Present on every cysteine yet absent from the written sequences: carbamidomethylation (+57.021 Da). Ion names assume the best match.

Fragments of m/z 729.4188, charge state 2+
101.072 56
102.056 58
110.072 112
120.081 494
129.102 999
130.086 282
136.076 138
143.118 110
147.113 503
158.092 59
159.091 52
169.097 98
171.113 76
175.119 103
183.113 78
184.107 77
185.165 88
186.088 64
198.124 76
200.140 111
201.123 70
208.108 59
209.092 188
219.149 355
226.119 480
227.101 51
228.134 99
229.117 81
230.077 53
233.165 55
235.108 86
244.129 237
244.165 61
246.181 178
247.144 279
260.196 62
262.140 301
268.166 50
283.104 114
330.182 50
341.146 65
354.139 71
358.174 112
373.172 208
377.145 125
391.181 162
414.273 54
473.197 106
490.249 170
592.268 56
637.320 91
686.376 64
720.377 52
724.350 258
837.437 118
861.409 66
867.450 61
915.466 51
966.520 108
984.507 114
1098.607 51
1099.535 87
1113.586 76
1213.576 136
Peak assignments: {"147.113": "y1", "246.181": "y2", "1098.607": "y9", "247.144": "b2", "966.520": "b8", "1113.586": "b9", "129.102": "y1-H2O", "130.086": "y1-NH3", "219.149": "a2", "101.072": "imm. Q", "110.072": "imm. H", "120.081": "imm. F"}
Interpretation: VFLNNHLQFVVK, 0.99
Modified residues: none; Elemental formula: C70H108N18O16; Calculated mass: 1456.8191 Da; Precursor mass error: +2.7 ppm; Explained intensity: 39%; Cleavages seen: 6 of 11; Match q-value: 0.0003; From protein: Transmembrane 9 superfamily member (CELE_ZK858.6, B3WFW5); Location: 201-212; Order not fixed by the main ion series: V1-F2, N4-Q8

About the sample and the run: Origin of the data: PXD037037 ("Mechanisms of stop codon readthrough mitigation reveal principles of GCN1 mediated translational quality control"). The study covers Caenorhabditis elegans and Homo sapiens. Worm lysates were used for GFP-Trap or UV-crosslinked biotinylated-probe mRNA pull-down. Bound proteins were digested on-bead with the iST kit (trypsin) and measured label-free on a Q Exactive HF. Protein digestion was performed with trypsin. Instrument: Q Exactive HF, HCD.